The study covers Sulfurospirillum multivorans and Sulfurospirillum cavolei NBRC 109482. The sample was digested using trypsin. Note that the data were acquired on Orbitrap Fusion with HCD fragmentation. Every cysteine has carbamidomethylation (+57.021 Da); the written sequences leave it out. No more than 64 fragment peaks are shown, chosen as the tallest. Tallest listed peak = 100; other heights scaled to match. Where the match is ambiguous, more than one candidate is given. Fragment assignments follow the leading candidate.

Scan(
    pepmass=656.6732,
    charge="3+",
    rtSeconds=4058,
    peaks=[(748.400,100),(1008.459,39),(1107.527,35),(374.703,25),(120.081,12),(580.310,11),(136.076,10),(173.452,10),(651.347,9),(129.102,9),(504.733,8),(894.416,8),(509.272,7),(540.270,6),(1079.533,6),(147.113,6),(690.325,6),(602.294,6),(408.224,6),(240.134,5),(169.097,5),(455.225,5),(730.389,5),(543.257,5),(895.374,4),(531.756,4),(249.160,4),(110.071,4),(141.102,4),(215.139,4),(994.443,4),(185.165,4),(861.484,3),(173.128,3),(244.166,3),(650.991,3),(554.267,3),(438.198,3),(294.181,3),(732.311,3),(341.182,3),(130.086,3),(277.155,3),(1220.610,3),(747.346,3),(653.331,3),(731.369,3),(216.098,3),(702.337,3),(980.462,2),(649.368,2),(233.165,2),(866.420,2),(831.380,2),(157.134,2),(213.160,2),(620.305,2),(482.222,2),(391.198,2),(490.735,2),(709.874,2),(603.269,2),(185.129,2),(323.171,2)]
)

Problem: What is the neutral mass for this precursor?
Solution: Computed: 1966.998 Da. Method: (m/z − 1.00728) × 3.

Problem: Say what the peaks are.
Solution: 110.071 immonium H | 120.081 immonium F | 129.102 y1-H2O | 130.086 y1-NH3 | 136.076 immonium Y | 141.102 int PA-CO | 147.113 y1 | 169.097 int PA | 185.165 int VI-CO | 213.160 int VI | 216.098 int TN | 240.134 int PAA | 249.160 a2 | 277.155 b2 | 294.181 y2 | 341.182 int PAAT | 374.703 y7++ | 391.198 y3-NH3 | 408.224 y3 | 455.225 int PAATN | 504.733 b8++ | 509.272 y4 | 543.257 b4 | 554.267 b9++ | 580.310 y5 | 602.294 b10-NH3++ | 650.991 precursor-NH3+++ | 651.347 y6 | 690.325 b5 | 730.389 y7-H2O | 731.369 y7-NH3 | 747.346 b6 | 748.400 y7 | 861.484 y8 | 866.420 a7 | 894.416 b7 | 980.462 a8 | 1008.459 b8 | 1079.533 a9 | 1107.527 b9 | 1220.610 b10

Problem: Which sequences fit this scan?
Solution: LYEHFGFNVIPAATNFK
Chance of being right: 99%